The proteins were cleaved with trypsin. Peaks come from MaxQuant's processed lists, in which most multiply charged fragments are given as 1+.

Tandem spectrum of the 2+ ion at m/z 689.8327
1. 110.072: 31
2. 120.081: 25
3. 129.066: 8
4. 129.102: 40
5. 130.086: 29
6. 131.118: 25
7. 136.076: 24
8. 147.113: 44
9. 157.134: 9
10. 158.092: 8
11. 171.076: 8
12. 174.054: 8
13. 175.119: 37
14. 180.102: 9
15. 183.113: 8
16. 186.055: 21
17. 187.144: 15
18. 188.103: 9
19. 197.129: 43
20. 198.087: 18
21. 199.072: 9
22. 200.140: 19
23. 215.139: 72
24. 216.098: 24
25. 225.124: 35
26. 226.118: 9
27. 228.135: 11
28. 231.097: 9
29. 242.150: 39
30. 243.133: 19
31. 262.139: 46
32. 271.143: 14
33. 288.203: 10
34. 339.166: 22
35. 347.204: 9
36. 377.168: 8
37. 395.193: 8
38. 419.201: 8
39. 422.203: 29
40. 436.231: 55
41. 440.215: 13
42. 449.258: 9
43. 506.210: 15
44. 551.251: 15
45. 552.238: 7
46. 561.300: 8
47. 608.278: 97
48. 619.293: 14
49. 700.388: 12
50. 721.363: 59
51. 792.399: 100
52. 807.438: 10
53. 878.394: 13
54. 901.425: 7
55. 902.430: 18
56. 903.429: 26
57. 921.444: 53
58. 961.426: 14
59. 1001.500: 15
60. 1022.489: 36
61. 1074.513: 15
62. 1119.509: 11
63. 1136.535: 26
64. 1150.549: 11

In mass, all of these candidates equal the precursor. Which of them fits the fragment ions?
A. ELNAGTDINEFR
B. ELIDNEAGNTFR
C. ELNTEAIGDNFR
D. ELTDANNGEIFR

Select C (ELNTEAIGDNFR).

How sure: confident, 99%
Fragment assignments: 120.081 is F immonium, 158.092 is y1-NH3, 175.119 is y1, 188.103 is internal NT-CO, 198.087 is internal NT-H2O, 200.140 is internal LN-CO, 215.139 is a2, 216.098 is internal NT, 225.124 is b2-H2O, 228.135 is internal LN, 231.097 is internal TE, 242.150 is internal AIG, 243.133 is b2, 339.166 is b3-H2O, 419.201 is y3-NH3, 436.231 is y3, 440.215 is b4-H2O, 608.278 is y5, 721.363 is y6, 792.399 is y7, 903.429 is y8-H2O, 921.444 is y8, 1022.489 is y9, 1119.509 is y10-NH3, 1136.535 is y10